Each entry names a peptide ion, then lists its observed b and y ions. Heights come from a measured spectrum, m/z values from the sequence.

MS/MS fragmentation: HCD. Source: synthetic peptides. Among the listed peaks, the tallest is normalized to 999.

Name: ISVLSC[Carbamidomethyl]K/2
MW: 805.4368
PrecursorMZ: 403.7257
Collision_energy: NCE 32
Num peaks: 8
147.113 150 y1
201.123 300 b2
300.192 130 b3
307.143 649 y2
394.175 999 y3
507.260 649 y4
606.328 410 y5
693.360 769 y6

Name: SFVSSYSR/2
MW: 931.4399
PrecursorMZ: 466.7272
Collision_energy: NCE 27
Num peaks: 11
175.119 20 y1
235.108 579 b2
262.151 20 y2
334.176 60 b3
349.677 20 y6++
421.208 10 b4
425.214 50 y3
512.246 190 y4
599.278 999 y5
698.347 939 y6
845.415 10 y7

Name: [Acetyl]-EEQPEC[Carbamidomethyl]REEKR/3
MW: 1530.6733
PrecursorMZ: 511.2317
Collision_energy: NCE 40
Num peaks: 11
175.119 609 y1
301.103 50 b2
303.214 400 y2
359.204 20 y5++
432.257 70 y3
439.219 350 y6++
503.740 120 y7++
552.267 999 y8++
561.299 80 y4
616.296 120 y9++
680.817 200 y10++

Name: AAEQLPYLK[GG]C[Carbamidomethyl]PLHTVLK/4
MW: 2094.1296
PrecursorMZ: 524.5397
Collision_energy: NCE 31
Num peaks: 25
143.081 210 b2
147.113 120 y1
260.197 80 y2
272.124 40 b3
359.265 30 y3
400.183 70 b4
404.258 40 y7++
441.592 30 y10+++
460.313 40 y4
484.273 50 y8++
495.946 20 y11+++
513.267 60 b5
528.297 390 y12+++
565.992 50 y13+++
597.372 90 y5
605.342 160 y9++
610.320 40 b6
661.884 170 y10++
743.416 170 y11++
791.942 999 y12++
807.509 160 y7
848.484 140 y13++
912.514 30 y14++
967.539 120 y8
1209.677 40 y9

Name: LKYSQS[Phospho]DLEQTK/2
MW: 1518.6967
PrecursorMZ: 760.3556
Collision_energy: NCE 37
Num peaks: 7
147.113 709 y1
242.186 999 b2
248.160 789 y2
376.219 320 y3
405.250 669 b3
505.262 490 y4
618.346 450 y5

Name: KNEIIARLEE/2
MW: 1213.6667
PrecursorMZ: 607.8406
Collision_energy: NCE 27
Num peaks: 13
148.060 91 y1
243.145 136 b2
372.188 136 b3
469.793 45 b8++
485.272 136 b4
534.314 409 b9++
546.288 91 y4
598.356 91 b5
617.325 363 y5
730.409 681 y6
843.493 363 y7
972.536 500 y8
1086.579 999 y9

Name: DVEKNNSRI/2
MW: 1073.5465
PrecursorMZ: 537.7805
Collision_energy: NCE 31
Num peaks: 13
215.103 400 b2
288.203 40 y2
344.145 70 b3
366.212 340 y6++
375.235 80 y3
430.733 430 y7++
472.240 170 b4
480.267 220 y8++
489.278 230 y4
586.283 80 b5
603.321 999 y5
731.416 689 y6
860.458 769 y7

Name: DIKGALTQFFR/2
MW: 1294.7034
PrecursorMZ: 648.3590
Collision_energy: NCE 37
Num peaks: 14
175.119 140 y1
229.118 30 b2
322.187 40 y2
414.235 50 b4
469.256 60 y3
485.272 30 b5
534.303 280 y9++
590.846 10 y10++
597.314 80 y4
698.362 240 y5
811.446 210 y6
882.483 170 y7
939.505 999 y8
1067.600 160 y9

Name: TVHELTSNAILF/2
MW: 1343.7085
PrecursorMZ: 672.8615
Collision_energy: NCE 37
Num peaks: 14
166.086 410 y1
201.123 30 b2
279.170 420 y2
338.182 430 b3
341.182 40 b6++
441.719 60 b8++
467.225 689 b4
477.238 90 b9++
580.309 529 b5
681.357 270 b6
768.389 130 b7
882.432 410 b8
953.469 999 b9
1066.553 70 b10

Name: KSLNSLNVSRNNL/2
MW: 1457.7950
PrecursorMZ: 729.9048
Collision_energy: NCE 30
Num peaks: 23
216.134 229 b2
246.145 62 y2
329.218 208 b3
360.188 42 y3
443.261 104 b4
516.289 166 y4
530.293 104 b5
550.315 125 b10++
603.321 728 y5
607.336 187 b11++
643.377 166 b6
664.357 500 b12++
702.389 375 y6
757.420 104 b7
816.432 999 y7
856.489 166 b8
929.516 479 y8
943.521 42 b9
1016.548 645 y9
1099.622 42 b10
1130.591 708 y10
1243.675 416 y11
1330.707 603 y12